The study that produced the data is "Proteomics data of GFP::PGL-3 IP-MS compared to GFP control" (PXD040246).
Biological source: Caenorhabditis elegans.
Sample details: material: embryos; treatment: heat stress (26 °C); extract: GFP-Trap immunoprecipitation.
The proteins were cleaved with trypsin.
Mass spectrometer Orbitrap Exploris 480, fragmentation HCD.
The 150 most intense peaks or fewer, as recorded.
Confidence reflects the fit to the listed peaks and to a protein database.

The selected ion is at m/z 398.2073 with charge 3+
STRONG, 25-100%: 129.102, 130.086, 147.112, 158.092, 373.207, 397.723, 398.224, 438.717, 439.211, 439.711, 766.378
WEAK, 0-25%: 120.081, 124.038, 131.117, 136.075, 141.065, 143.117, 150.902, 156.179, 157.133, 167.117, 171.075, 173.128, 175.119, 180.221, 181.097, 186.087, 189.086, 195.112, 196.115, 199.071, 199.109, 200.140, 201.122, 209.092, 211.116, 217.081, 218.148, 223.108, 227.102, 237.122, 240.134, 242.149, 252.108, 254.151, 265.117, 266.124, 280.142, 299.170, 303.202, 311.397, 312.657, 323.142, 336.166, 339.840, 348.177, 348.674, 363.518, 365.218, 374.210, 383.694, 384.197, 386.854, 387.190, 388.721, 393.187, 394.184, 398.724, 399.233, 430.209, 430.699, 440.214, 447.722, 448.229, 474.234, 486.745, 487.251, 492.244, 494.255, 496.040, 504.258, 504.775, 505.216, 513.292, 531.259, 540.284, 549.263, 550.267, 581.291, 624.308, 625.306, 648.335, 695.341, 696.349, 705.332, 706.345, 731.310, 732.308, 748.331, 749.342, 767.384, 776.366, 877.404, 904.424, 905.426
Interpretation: NALQAAHNPEK
Probability: 99%
Modified residues: none | Calculated monoisotopic mass: 1191.5996 Da | Mass error: +0.4 ppm | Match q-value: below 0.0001 | Precursor neutral mass: 1191.600 Da | Residues the ladder does not order: N1-A2, P9-E10
Peak annotations: y1 +K = 147.112; y3 +PE = 373.207; y4 +N = 487.251; y5 +H = 624.308; y5++ = 312.657; y6 +A = 695.341; y6++ = 348.177; y7 +A = 766.378; y7++ = 383.694; y8++ +Q = 447.722; y9++ +L = 504.258; b2 +NA = 186.087; b3 +L = 299.170; y1-H2O = 129.102; y1-NH3 = 130.086; y7-NH3 = 749.342; y8-NH3 = 877.404; y8-H2O++ = 438.717; y8-NH3++ = 439.211; a2 = 158.092; internal PE-H2O = 209.092; internal PE = 227.102; internal LQ = 242.149; internal HN = 252.108; internal AHN = 323.142; internal AAHN = 394.184; y3 isotope = 374.210; y7++ isotope = 384.197; y8-NH3++ isotope = 439.711; y8-NH3++ 2nd isotope = 440.214; y5 isotope = 625.306; y6 isotope = 696.349; y7 isotope = 767.384